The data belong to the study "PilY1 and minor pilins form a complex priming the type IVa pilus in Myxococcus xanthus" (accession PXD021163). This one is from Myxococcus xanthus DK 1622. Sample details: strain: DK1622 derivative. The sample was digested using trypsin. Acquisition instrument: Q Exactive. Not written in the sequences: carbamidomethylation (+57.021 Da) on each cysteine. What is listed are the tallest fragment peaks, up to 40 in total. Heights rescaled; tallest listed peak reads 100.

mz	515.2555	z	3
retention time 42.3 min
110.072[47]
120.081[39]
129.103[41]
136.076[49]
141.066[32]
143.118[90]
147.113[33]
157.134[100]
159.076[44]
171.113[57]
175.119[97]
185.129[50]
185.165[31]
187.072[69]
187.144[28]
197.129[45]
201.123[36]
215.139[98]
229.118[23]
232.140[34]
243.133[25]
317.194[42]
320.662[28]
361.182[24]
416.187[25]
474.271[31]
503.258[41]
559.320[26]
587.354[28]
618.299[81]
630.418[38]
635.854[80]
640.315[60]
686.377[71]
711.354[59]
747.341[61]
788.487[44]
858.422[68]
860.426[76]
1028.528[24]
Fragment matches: 175.119: y1, 317.194: y3, 503.258: y5, 640.315: y6, 320.662: y6++, 711.354: y7, 858.422: y8, 1028.528: y10, 185.129: b2, 157.134: a2, 110.072: imm. H, 120.081: imm. F
Potential peptides:
* LADSEGLFAHADAAR - 99%
PTMs: none
Precursor mass error: +1.3 ppm
Bond coverage: 8 of 14
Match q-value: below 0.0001
Organism: Myxococcus xanthus